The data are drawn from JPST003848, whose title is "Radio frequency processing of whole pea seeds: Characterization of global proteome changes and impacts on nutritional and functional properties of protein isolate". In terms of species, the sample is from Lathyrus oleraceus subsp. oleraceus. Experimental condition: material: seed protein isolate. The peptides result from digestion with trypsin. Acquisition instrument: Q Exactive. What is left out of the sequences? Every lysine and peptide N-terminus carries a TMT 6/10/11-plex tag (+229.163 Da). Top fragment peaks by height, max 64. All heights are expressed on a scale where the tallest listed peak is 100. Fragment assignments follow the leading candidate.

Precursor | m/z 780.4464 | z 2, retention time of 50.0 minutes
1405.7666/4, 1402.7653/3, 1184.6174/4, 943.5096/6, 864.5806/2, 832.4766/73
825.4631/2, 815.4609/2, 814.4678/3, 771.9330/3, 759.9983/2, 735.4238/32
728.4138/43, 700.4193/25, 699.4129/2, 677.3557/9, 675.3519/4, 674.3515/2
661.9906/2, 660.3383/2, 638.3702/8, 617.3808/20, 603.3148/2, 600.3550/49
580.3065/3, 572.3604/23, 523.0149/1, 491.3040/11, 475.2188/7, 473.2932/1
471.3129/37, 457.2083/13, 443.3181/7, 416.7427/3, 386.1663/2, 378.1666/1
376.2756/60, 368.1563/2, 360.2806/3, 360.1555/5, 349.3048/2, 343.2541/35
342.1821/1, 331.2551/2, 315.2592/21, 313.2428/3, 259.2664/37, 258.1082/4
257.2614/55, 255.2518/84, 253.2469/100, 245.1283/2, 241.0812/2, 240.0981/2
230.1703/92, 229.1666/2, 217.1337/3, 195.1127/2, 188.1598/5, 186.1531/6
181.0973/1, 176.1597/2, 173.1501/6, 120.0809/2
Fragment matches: y1 at 376.2756, y2 at 491.3040, y3 at 638.3702, y4 at 735.4238, y5 at 832.4766, y5(2+) at 416.7427, b1 at 343.2541, b2 at 471.3129, b3 at 600.3550, b4 at 728.4138, b5 at 825.4631, b8 at 1184.6174, y2-H2O at 473.2932, y5-H2O at 814.4678, y6-NH3 at 943.5096, a1 at 315.2592, a2 at 443.3181, a3 at 572.3604, a4 at 700.4193, parent-NH3(2+) at 771.9330, PP internal at 195.1127, PF-CO internal at 217.1337, QE-H2O internal at 240.0981, PF internal at 245.1283, QE internal at 258.1082, PPF internal at 342.1821, PFD internal at 360.1555, QEQ-H2O internal at 368.1563, QEQ internal at 386.1663, PPFD internal at 457.2083, F immonium at 120.0809, tag ion at 230.1703
Proposed sequence: LQEQPPFDK, 0.99
Mods: only the fixed ones; Molecular formula: C66[13C]8H116N14[15N]2O20; Monoisotopic mass: 1558.8761 Da; Mass error: +1.4 ppm; Matched intensity: 60%; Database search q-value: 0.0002; Precursor neutral mass: 1558.878 Da